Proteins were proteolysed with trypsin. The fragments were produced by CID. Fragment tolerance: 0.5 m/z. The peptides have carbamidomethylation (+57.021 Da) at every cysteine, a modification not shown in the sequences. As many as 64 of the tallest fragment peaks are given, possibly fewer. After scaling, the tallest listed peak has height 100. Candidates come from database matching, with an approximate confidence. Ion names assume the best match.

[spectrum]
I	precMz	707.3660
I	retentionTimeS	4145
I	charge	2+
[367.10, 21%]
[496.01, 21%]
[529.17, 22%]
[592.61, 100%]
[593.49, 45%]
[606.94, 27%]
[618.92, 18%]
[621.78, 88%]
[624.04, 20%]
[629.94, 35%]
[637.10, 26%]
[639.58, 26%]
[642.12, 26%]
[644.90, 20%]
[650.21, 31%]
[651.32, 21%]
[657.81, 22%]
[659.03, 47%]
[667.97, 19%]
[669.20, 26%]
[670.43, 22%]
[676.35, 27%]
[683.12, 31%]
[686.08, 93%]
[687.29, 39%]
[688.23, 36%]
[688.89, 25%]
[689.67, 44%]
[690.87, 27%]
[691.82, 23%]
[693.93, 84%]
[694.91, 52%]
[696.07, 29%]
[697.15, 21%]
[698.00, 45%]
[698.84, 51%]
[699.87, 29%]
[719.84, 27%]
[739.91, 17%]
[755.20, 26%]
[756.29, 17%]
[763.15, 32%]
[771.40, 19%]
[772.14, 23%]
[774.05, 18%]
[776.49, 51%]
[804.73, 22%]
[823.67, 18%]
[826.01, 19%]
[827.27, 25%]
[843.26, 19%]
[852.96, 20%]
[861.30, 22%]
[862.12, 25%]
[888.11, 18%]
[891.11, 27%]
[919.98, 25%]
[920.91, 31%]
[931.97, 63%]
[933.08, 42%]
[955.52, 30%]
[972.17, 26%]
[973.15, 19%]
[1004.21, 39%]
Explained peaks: 367.10 -> y3 | 843.26 -> y7
Call: GLSLAEALYEYGK (prob. 90%)
Chemical formula: C65H100N14O21
Monoisotopic mass: 1412.7187 Da
Backbone bonds with an ion: 2 of 12
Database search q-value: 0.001
Order not shown by the fragments: G1-E6, A7-E10, Y11-K13